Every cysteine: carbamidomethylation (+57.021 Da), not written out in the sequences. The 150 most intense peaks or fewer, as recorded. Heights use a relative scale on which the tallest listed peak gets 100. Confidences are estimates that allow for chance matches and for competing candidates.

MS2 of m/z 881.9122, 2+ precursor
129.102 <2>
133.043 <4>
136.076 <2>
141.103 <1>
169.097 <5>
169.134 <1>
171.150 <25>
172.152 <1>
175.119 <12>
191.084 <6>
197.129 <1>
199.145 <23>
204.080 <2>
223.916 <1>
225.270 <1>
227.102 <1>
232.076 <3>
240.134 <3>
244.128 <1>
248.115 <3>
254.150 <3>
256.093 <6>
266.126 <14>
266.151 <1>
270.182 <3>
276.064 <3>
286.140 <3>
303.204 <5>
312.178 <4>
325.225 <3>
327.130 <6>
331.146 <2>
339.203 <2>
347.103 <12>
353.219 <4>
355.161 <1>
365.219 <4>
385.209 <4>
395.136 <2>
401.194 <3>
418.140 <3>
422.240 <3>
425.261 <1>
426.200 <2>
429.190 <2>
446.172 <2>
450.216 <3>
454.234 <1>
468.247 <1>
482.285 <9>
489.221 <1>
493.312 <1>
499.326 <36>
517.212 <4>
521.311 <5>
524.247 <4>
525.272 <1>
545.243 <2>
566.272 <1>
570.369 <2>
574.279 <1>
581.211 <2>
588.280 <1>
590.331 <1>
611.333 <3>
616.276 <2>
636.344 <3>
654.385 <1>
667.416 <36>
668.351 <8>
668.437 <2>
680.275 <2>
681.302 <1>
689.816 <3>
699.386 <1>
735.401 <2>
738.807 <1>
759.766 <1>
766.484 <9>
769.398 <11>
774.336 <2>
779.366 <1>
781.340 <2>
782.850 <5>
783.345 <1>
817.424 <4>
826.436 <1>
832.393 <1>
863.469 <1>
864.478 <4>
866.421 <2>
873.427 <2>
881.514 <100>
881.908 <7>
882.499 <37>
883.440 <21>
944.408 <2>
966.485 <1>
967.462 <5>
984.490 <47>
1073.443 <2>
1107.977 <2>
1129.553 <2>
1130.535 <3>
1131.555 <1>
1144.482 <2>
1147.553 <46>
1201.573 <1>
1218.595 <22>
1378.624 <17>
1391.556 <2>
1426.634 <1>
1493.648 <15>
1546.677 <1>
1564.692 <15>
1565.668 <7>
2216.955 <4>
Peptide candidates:
* VVADCAYTNTGEGLHR (very strong)
Modified residues: only the fixed ones
Elemental formula: C73H115N23O26S
Theoretical neutral mass: 1761.8104 Da
Mass error: -0.3 ppm
Share of listed intensity explained: 45%
Cleavages seen: 13 of 15
From protein: Aminopeptidase N (pepN5, A0ABY3Z653)
Position in protein: 102-117
Stretches of unproven order: T8-N9
Interpreted peaks: 133.043 -> immonium C(cam) | 136.076 -> immonium Y | 171.150 -> a2 | 172.152 -> a2 iso1 | 175.119 -> y1 | 199.145 -> b2 | 204.080 -> internal CA-CO | 232.076 -> internal CA | 270.182 -> b3 | 276.064 -> internal DC | 286.140 -> internal VAD | 312.178 -> y2 | 347.103 -> internal ADC | 385.209 -> b4 | 418.140 -> internal ADCA | 425.261 -> y3 | 446.172 -> internal VADC | 482.285 -> y4 | 545.243 -> b5 | 574.279 -> y10 2+ | 588.280 -> a6 | 611.333 -> y5 | 616.276 -> b6 | 668.351 -> y6 | 681.302 -> y12-NH3 2+ | 689.816 -> y12 2+ | 738.807 -> y13-NH3 2+ | 769.398 -> y7 | 774.336 -> y14-NH3 2+ | 782.850 -> y14 2+ | 783.345 -> y14 2+ iso1 | 866.421 -> y8-NH3 | 966.485 -> y9-H2O | 967.462 -> y9-NH3 | 984.490 -> y9 | 1129.553 -> y10-H2O | 1130.535 -> y10-NH3 | 1147.553 -> y10 | 1201.573 -> y11-NH3 | 1218.595 -> y11 | 1378.624 -> y12 | 1493.648 -> y13 | 1546.677 -> y14-H2O | 1564.692 -> y14

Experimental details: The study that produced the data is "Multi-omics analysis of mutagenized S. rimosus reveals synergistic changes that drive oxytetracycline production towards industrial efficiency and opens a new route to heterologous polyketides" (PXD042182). Organism: Streptomyces rimosus subsp. rimosus. Conditions of this sample: material: cells. Proteolysis was carried out with trypsin. Instrument for these spectra: Q Exactive HF. Where isotope peaks gave a fragment's charge, it was converted to its singly charged m/z.